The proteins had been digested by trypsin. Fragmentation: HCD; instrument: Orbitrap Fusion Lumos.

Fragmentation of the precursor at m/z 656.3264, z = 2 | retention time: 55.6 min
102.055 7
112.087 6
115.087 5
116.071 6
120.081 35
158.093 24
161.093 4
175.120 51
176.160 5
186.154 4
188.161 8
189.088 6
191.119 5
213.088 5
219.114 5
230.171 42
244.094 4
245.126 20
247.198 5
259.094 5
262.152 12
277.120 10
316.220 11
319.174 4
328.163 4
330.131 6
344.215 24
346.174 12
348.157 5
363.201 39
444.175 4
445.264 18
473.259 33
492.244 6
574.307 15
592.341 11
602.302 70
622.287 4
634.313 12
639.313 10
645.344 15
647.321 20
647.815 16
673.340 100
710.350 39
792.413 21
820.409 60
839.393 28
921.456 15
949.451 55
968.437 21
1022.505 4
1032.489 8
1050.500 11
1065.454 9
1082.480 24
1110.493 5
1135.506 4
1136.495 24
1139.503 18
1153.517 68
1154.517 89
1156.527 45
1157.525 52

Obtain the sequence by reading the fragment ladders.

The precursor's neutral mass is 1310.638 Da, given m/z 656.3264 and charge 2+.

The y ladder begins at 19.018 (water plus a proton) and is read from the C-terminus:
y1 175.120: +156.102 = R
y2 262.152: +87.032 = S
y3 363.201: +101.049 = T
y4 492.244: +129.043 = E
y5 639.313: +147.069 = F
y6 710.350: +71.037 = A
y7 839.393: +129.043 = E
y8 968.437: +129.044 = E
Spacing between the final y ion and MH+: 343.21 = N with the terminal +229.16

Start at 1.007 (a proton) and follow the b series from the N-terminus:
b1 344.215: +343.208 = N with the terminal +229.16
b2 473.259: +129.044 = E
b3 602.302: +129.043 = E
b4 673.340: +71.038 = A
b5 820.409: +147.069 = F
b6 949.451: +129.042 = E
b7 1050.500: +101.049 = T
Remainder from the last b ion to MH+ minus water: 243.13 = possibly R + S

The peptide that matches is [TMT6plex]-NEEAFETSR, with a calculated mass of 1310.631 Da.

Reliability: 99%
Peaks accounted for: 175.120 [y1] | 262.152 [y2] | 363.201 [y3] | 492.244 [y4] | 639.313 [y5] | 710.350 [y6] | 839.393 [y7] | 968.437 [y8] | 344.215 [b1] | 473.259 [b2] | 602.302 [b3] | 673.340 [b4] | 820.409 [b5] | 949.451 [b6] | 1050.500 [b7] | 158.093 [y1-NH3] | 245.126 [y2-NH3] | 346.174 [y3-NH3] | 622.287 [y5-NH3] | 1032.489 [b7-H2O] | 316.220 [a1] | 445.264 [a2] | 574.307 [a3] | 645.344 [a4] | 792.413 [a5] | 921.456 [a6] | 1022.505 [a7] | 647.321 [precursor-H2O++] | 647.815 [precursor-NH3++] | 161.093 [int TS-CO] | 189.088 [int TS] | 191.119 [int AF-CO] | 219.114 [int AF] | 259.094 [int EE] | 277.120 [int FE] | 330.131 [int EEA] | 348.157 [int EAF] | 102.055 [immonium E] | 112.087 [immonium R-NH3] | 120.081 [immonium F] | 230.171 [tag ion]